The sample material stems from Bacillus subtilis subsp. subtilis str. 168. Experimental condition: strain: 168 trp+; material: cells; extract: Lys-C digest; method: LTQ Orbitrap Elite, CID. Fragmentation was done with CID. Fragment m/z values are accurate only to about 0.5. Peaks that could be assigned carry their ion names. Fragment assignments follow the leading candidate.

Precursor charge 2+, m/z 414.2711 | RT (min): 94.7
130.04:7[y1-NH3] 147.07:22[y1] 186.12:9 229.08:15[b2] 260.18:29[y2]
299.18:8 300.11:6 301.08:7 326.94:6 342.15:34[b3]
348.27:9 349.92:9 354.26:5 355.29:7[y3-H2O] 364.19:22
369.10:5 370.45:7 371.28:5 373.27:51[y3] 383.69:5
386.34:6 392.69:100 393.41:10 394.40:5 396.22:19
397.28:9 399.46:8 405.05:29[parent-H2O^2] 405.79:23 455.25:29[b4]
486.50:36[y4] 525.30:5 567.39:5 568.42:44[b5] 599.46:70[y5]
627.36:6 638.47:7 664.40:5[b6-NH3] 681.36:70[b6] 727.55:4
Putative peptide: NNLLILK
Certainty: low, 45%
Could also be: NLNLILK (very low, 30%)
The peaks leave doubt about the order of one residue pair.
Measured neutral mass: 826.528 Da